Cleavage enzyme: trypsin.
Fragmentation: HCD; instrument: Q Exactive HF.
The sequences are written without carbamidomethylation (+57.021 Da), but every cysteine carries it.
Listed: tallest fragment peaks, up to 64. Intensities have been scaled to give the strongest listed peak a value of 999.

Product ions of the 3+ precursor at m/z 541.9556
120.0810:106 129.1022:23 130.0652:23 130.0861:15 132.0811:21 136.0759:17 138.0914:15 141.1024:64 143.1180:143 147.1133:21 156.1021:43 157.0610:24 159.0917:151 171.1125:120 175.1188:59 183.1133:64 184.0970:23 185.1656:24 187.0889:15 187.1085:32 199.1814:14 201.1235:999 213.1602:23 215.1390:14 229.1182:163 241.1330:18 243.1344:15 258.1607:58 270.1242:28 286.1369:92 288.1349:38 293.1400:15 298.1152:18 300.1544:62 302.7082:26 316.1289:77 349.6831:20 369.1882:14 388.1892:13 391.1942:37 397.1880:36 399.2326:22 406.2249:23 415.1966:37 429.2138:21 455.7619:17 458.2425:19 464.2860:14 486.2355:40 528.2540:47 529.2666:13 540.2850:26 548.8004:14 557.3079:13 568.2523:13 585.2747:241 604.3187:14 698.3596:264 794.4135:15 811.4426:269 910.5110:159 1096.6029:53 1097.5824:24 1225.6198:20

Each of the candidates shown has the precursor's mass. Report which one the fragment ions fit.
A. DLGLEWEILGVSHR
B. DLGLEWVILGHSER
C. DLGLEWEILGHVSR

Which one? B, DLGLEWVILGHSER.

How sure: very high, 99%
Interpreted peaks: 175.1188 y1 | 391.1942 y3 | 528.2540 y4 | 585.2747 y5 | 293.1400 y5++ | 698.3596 y6 | 349.6831 y6++ | 811.4426 y7 | 406.2249 y7++ | 910.5110 y8 | 455.7619 y8++ | 548.8004 y9++ | 229.1182 b2 | 286.1369 b3 | 1096.6029 b10 | 568.2523 y5-NH3 | 794.4135 y7-NH3 | 540.2850 y9-NH3++ | 604.3187 y10-H2O++ | 201.1235 a2 | 143.1180 int. LG-CO | 171.1125 int. LG | 185.1656 int. VI-CO | 213.1602 int. VI | 215.1390 int. LE-CO | 243.1344 int. LE | 288.1349 int. EW-CO | 300.1544 int. GLE | 316.1289 int. EW | 397.1880 int. EWV-H2O | 415.1966 int. EWV | 429.2138 int. LEW | 486.2355 int. GLEW | 159.0917 W immonium